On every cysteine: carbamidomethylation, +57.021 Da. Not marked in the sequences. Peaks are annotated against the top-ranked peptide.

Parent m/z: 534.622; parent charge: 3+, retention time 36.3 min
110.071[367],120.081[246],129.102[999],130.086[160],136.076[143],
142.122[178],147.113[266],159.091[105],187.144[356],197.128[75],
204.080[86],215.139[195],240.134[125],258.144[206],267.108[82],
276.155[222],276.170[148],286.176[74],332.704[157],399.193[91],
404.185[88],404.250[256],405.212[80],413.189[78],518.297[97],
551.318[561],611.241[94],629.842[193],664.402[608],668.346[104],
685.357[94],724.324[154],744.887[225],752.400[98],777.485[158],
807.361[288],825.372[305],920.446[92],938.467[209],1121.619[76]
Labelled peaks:
129.10	y1-H2O+
664.40	y5+
551.32	y4+
110.07	imm H
187.14	a2+
825.37	b7+
807.36	b7-H2O+
147.11	y1+
404.25	y3+
120.08	imm F
744.89	y12++
276.16	y2+
258.14	y2-H2O+
215.14	b2+
629.84	y10++
130.09	y1-NH3+
777.49	y6+
332.70	y5++
724.32	b6+
276.17	int(FK)
518.30	int(LFKE)
685.36	y11-H2O++
920.45	b8-H2O+
404.19	b7-H2O++
267.11	int(EH)
405.21	int(FKE)
413.19	b7++
1121.62	y9+
197.13	b2-H2O+
First choice: LTEHNETILFKEK (prob. 99%)
PTMs: none
Protein: Supervillin (SVIL, O95425)
Protein's organism: Homo sapiens
Residues whose order the peaks leave open: N5-E6

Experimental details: Sample species: Homo sapiens. Sample details: method: strong cation exchange fractionation; extract: strong cation exchange peptide fraction; fraction: SCX fraction X. Proteolysis was carried out with trypsin. Spectra were acquired by HCD fragmentation.